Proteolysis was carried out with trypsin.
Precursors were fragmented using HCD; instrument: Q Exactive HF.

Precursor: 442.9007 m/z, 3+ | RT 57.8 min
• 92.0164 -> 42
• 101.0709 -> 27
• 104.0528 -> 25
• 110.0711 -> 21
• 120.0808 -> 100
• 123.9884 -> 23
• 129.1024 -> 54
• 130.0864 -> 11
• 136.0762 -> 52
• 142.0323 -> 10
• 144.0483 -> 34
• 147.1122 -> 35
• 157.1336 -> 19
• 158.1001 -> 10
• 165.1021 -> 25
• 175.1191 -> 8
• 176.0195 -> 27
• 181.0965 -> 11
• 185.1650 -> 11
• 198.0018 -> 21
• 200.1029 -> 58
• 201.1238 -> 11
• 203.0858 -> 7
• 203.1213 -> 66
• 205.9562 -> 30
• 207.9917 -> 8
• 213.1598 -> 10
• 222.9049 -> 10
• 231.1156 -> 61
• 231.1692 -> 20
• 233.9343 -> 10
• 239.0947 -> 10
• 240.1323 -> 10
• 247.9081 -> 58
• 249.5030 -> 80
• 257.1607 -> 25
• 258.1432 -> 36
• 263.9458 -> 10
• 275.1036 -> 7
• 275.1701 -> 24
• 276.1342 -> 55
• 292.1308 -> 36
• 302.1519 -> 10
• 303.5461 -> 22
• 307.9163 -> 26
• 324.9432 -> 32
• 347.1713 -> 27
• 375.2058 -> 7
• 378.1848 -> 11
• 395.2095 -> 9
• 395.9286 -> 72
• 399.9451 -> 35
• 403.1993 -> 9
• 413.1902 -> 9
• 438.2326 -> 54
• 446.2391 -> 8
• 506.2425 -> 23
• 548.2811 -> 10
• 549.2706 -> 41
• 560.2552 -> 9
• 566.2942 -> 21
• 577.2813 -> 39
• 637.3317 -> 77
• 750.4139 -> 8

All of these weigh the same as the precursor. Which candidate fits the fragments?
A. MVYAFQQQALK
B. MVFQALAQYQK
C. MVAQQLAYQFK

Select B (MVFQALAQYQK). b and y ions that find a matching peak: 2 for A, 10 for B and 3 for C.

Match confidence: high, 99%
Peak assignments:
- F immonium, 120.0808
- y_5, 637.3317
- a_2, 203.1213
- b_2, 231.1156
- y_1-H2O, 129.1024
- y_3, 438.2326
- Y immonium, 136.0762
- y_4-NH3, 549.2706
- b_5, 577.2813
- y_2-NH3, 258.1432
- y_1, 147.1122
- Q immonium, 101.0709
- int FQA, 347.1713
- M immonium, 104.0528
- y_2-H2O, 257.1607
- y_2, 275.1701
- b_4, 506.2425
- y_4, 566.2942
- b_3, 378.1848
- y_1-NH3, 130.0864
- y_4-H2O, 548.2811
- b_5-NH3, 560.2552
- y_6, 750.4139
- int VFQA, 446.2391